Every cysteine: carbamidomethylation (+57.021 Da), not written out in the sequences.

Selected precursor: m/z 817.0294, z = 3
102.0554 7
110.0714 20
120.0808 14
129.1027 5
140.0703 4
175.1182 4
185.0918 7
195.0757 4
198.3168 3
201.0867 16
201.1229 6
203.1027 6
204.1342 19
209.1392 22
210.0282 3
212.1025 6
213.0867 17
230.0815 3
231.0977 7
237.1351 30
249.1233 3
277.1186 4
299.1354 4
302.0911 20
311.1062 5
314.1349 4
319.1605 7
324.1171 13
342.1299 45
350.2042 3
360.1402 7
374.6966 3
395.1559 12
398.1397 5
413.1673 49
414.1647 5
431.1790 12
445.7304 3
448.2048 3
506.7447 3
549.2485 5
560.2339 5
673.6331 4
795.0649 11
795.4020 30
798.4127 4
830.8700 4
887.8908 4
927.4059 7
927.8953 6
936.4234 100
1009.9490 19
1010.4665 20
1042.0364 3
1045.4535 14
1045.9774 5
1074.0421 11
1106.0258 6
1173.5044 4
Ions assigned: 204.1342 = y2, 319.1605 = y3, 448.2048 = y4, 549.2485 = y5, 1173.5044 = y10, 830.8700 = y15++, 887.8908 = y16++, 936.4234 = y17++, 1009.9490 = y18++, 1045.4535 = y19++, 231.0977 = b2, 360.1402 = b3, 431.1790 = b4, 129.1027 = y1-H2O, 927.4059 = y17-H2O++, 927.8953 = y17-NH3++, 213.0867 = b2-H2O, 342.1299 = b3-H2O, 413.1673 = b4-H2O, 560.2339 = b5-H2O, 102.0554 = a1, 203.1027 = a2, 201.0867 = internal-EA, 212.1025 = internal-PN, 299.1354 = internal-PNS, 120.0808 = immonium F
Matches: {"ETEAFPNSTEGLKDSYMTEDGK": "confident"}
Modified residues: none
Stretches of unproven order: E1-T2, S8-L12, K13-M17, G21-K22

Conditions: organism=Arabidopsis thaliana. Sample conditions: strain: Columbia-0; genotype: wild type. Digestion protease: trypsin. The mass spectrometer used was Q Exactive HF, with HCD as the fragmentation method.